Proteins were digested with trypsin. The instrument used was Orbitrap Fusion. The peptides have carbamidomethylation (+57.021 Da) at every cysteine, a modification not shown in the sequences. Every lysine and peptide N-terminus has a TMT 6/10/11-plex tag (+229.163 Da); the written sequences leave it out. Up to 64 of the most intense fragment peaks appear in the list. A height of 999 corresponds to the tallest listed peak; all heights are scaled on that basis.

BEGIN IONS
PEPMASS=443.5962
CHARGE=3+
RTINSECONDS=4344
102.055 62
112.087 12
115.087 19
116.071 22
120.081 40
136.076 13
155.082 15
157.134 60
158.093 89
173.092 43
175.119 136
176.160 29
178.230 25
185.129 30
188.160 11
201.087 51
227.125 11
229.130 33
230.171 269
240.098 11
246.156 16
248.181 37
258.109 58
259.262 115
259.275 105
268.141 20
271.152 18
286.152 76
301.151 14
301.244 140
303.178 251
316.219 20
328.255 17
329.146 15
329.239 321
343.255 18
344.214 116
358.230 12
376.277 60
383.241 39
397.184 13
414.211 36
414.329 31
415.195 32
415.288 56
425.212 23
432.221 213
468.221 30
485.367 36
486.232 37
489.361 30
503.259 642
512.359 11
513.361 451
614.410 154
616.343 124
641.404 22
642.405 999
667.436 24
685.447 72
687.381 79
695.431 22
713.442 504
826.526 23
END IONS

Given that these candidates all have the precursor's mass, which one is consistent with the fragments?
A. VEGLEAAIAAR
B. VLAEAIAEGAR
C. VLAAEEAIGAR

Candidate B. b and y ions with a match: 3 for A, 12 for B and 7 for C.

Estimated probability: 0.99
Fragment assignments:
102.055,E immonium
112.087,R-NH3 immonium
157.134,LA-CO internal
158.093,y1-NH3
173.092,AE-CO internal
175.119,y1
185.129,LA internal
201.087,AE internal
229.130,y2-NH3
230.171,cleaved tag
240.098,AEG-H2O internal
246.156,y2
258.109,AEG internal
286.152,y3-NH3
301.244,a1
303.178,y3
329.146,AEGA internal
329.239,b1
414.211,y4-H2O
414.329,a2
415.195,y4-NH3
432.221,y4
485.367,a3
486.232,y5-NH3
503.259,y5
513.361,b3
614.410,a4
616.343,y6
642.405,b4
685.447,a5
687.381,y7
695.431,b5-H2O
713.442,b5
826.526,b6